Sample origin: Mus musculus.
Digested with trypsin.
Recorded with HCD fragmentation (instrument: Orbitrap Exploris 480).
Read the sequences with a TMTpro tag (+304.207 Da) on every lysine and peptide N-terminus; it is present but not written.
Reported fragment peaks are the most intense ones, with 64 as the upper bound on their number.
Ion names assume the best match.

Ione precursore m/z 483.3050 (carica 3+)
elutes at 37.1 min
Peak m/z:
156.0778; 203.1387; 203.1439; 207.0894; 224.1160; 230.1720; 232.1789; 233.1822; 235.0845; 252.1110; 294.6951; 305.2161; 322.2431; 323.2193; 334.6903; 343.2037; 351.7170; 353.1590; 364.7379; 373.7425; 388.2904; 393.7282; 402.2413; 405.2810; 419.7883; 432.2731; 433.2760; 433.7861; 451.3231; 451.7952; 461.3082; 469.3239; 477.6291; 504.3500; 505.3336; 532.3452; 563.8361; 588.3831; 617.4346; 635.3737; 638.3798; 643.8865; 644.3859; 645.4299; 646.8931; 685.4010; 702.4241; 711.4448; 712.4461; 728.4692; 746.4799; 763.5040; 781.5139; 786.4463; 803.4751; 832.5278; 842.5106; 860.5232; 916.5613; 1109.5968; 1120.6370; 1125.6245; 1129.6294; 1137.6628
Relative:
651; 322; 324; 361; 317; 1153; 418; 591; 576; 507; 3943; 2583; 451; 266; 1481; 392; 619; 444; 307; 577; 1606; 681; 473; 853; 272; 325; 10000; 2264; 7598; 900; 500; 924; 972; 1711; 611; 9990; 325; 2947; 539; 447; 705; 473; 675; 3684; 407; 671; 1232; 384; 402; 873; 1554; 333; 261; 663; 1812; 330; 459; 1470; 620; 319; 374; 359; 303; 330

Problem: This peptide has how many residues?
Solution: The peptide has 7 residues.

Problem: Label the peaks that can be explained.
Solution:
y1	451.3231
y2	588.3831
y2^2+	294.6951
y3	702.4241
y3^2+	351.7170
y4	803.4751
y4^2+	402.2413
y5	916.5613
b1	433.2760
b2	532.3452
b3	645.4299
b4	746.4799
b5	860.5232
y3-NH3	685.4010
y3-NH3^2+	343.2037
y4-NH3	786.4463
y4-NH3^2+	393.7282
b4-H2O	728.4692
b5-H2O	842.5106
a1	405.2810
a2	504.3500
a3	617.4346
a5	832.5278
precursor-NH3^3+	477.6291
internal-NH-CO	224.1160
internal-NH	252.1110
internal-TNH	353.1590
whole tag	305.2161

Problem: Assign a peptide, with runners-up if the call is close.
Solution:
1) QVITNHK (0.99)